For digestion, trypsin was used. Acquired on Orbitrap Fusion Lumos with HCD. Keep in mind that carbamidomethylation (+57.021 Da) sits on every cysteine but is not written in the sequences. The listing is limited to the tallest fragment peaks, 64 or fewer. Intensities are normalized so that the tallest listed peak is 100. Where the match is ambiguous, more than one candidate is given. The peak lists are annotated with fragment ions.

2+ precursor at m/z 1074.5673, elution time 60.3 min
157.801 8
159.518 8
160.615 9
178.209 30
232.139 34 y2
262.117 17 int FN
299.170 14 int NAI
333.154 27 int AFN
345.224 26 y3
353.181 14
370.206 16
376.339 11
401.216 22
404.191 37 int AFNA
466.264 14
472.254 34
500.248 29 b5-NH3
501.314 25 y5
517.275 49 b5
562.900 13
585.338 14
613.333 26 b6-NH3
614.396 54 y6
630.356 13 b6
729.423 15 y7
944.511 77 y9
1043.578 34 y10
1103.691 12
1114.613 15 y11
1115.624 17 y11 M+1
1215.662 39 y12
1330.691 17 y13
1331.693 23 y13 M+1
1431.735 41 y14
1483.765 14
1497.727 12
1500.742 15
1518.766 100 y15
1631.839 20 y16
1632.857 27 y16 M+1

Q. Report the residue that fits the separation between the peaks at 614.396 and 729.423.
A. The separation is 115.027, consistent with aspartate (D) at residue mass 115.027.

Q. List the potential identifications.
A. LAFNAISTDTAVSQDLGVIGR, 99%

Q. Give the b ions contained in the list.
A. b5 and b6.

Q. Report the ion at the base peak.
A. The ion observed at m/z 1518.766 is y15. It represents the last 15 residues (STDTAVSQDLGVIGR), charge 1+.